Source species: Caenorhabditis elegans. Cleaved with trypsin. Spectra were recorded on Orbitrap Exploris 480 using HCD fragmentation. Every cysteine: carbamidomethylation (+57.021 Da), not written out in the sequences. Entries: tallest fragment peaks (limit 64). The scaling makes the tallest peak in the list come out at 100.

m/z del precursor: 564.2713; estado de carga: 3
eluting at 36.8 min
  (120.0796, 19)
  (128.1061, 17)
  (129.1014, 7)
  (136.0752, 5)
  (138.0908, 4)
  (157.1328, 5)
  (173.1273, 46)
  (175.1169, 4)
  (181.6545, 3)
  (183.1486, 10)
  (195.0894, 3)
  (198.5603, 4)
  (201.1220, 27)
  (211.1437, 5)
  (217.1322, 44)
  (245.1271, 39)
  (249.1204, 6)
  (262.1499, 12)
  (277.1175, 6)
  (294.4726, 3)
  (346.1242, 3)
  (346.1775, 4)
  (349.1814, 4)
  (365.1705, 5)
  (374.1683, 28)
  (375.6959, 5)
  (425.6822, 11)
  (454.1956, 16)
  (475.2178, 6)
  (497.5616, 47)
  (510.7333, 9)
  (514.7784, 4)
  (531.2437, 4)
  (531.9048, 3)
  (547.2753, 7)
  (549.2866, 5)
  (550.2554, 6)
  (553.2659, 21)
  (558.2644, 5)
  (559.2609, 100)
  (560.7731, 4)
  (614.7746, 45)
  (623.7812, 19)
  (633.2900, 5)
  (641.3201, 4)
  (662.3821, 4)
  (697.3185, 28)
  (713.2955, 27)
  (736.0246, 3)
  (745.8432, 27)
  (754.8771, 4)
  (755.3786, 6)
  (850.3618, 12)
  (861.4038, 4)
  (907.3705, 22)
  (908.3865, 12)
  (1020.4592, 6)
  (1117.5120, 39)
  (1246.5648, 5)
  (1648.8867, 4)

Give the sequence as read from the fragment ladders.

Precursor (3+) at m/z 564.2713: neutral mass 1689.792 Da.

y series | from C-terminus | start H2O + H+ (19.018):
y1 175.1169: +156.0991 = R
y2 262.1499: +87.0330 = S
y3 349.1814: +87.0315 = S
y5 553.2659: +204.0845 = possibly F + G
y6 713.2955: +160.0296 = C(+57.02)
y7 850.3618: +137.0663 = H
y8 907.3705: +57.0087 = G
y9 1020.4592: +113.0887 = L/I
y10 1117.5120: +97.0528 = P
y11 1246.5648: +129.0528 = E
From the end of the y ladder to the whole peptide (MH+): 444.23 = a stretch that the mass alone does not identify

Result: [444.23 Da]EPLGHC[204.0845 Da]SSR, incomplete where a mass is shown. Any L could be I.

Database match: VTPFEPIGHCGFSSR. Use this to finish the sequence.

444.23 = VTPF (calculated 444.237)
204.0845 = GF (calculated 204.090)
The peptide's calculated mass is 1689.793 Da.

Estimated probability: 99%
Annotation: 175.1169 y1 +R | 262.1499 y2 +S | 349.1814 y3 +S | 553.2659 y5 +GF | 713.2955 y6 +C | 850.3618 y7 +H | 425.6822 y7^2+ | 907.3705 y8 +G | 454.1956 y8^2+ | 1020.4592 y9 +I | 510.7333 y9^2+ | 1117.5120 y10 +P | 559.2609 y10^2+ | 1246.5648 y11 +E | 623.7812 y11^2+ | 697.3185 y12^2+ +F | 745.8432 y13^2+ +P | 497.5616 y13^3+ | 531.2437 y14^3+ +T | 201.1220 b2 +VT | 245.1271 y2-17 | 550.2554 y10-18^2+ | 614.7746 y11-18^2+ | 173.1273 a2 | 558.2644 precursor-18^3+ | 183.1486 int. PI-28 | 211.1437 int. PI | 249.1204 int. FE-28 | 277.1175 int. FE | 374.1683 int. PFE | 475.2178 int. TPFE | 120.0796 immonium F